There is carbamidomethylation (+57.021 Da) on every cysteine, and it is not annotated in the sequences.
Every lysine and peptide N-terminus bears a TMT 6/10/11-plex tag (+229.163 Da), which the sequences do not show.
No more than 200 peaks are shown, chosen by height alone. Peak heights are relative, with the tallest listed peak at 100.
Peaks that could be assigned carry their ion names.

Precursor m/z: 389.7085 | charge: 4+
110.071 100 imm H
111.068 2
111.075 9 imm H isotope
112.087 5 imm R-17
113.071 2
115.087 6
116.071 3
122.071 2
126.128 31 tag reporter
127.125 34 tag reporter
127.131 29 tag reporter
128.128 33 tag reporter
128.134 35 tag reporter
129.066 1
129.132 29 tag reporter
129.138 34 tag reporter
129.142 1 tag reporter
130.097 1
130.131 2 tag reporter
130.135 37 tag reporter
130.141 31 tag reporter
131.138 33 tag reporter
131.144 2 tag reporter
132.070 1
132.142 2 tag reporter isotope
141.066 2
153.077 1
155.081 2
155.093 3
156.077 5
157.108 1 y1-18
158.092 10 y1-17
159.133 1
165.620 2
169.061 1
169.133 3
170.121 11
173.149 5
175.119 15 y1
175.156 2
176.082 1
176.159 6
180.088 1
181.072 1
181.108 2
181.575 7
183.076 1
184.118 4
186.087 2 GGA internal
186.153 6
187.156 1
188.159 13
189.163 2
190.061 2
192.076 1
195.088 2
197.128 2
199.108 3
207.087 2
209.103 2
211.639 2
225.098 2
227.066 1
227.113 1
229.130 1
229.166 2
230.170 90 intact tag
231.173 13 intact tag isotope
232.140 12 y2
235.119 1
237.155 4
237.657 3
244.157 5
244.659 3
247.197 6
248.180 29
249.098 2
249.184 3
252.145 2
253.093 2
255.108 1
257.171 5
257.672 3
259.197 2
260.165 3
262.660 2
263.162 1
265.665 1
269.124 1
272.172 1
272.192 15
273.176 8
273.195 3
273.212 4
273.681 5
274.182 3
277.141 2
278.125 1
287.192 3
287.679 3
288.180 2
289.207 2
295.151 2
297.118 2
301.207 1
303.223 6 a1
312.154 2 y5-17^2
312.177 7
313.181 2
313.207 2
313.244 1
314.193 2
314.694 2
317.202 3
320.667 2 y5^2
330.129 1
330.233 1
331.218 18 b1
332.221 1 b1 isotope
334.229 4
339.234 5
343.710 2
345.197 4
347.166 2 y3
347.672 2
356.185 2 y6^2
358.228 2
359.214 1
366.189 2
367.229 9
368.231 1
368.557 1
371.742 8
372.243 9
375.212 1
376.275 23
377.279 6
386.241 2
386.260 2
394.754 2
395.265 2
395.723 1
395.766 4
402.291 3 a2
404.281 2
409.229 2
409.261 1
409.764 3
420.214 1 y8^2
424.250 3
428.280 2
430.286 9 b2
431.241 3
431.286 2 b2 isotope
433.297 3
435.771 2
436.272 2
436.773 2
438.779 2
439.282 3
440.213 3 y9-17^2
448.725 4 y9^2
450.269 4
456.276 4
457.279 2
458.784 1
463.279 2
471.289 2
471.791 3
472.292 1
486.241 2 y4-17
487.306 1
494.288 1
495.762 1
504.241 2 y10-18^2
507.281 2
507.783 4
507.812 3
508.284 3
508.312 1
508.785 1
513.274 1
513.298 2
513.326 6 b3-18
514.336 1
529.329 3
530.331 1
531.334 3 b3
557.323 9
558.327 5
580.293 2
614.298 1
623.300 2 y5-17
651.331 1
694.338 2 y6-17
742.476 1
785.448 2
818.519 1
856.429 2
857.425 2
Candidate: TVTEGGAAHRDGR
Match confidence: 0.99
Elemental formula: C60[13C]4H107N22[15N]O22
Precursor mass error: -1.1 ppm
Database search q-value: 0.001
Precursor neutral mass: 1554.805 Da

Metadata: organism=Mus musculus. The sample: strain: C57BL/6J background; material: hippocampus; time: postnatal day 20; extract: total proteome (phospho-enrichment flow-through), high-pH reversed-phase fraction; tmt mix: 5 control and 5 Ndr1/2 double knockout hippocampi; fraction: high-pH fraction 4. Protease used: trypsin. Measured on Orbitrap Eclipse (HCD).